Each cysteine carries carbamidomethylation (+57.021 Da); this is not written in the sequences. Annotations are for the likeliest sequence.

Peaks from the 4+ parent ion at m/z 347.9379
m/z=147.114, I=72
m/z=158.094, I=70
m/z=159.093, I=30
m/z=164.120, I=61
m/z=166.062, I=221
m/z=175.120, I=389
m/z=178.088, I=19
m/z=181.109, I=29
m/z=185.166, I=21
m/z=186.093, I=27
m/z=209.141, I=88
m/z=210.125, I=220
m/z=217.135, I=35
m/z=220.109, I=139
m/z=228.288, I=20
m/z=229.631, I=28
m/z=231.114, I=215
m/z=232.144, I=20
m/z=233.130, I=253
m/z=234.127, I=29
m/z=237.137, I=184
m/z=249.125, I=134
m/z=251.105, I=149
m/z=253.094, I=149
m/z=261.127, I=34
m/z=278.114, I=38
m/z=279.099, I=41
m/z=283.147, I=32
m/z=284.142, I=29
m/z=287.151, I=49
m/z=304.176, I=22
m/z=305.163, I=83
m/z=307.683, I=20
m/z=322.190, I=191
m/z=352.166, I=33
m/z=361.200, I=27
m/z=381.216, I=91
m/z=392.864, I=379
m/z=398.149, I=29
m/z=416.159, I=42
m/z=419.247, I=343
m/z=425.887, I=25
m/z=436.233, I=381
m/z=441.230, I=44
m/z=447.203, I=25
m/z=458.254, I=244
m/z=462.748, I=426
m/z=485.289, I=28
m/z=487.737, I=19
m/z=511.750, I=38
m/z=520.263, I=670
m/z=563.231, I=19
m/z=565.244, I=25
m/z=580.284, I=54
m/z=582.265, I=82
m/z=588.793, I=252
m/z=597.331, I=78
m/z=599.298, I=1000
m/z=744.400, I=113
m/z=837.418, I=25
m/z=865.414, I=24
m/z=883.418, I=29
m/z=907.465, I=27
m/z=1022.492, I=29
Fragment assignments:
175.120  y1 +R
361.200  y2 +W
458.254  y3 +P
229.631  y3^2
307.683  y4^2 +R
381.216  y5^2 +F
462.748  y6^2 +Y
520.263  y7^2 +D
588.793  y8^2 +H
392.864  y8^3
425.887  y9^3 +V
233.130  b4^2
158.094  y1-17
441.230  y3-17
597.331  y4-17
744.400  y5-17
907.465  y6-17
1022.492  y7-17
511.750  y7-17^2
580.284  y8-17^2
599.298  b9-17^2
185.166  a2
209.141  internal VH-28
237.137  internal VH
251.105  internal DY-28
253.094  internal HD
279.099  internal DY
284.142  internal PW
304.176  internal FR
352.166  internal VHD
416.159  internal HDY
563.231  internal HDYF
159.093  imm(W)
What it could be:
  IVHDYFRPWR: 0.99
Monoisotopic mass: 1387.7149 Da
Explained intensity: 65%
Bonds covered: 9 of 9
Order taken from the database: none

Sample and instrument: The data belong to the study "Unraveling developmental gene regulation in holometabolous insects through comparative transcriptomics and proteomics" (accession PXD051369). The sample material stems from Bombyx mori. Conditions of this sample: material: whole animal; time: egg, freshly laid (white); stage: egg. The digesting enzyme was trypsin. Fragmentation by HCD; spectra measured on Orbitrap Exploris 480.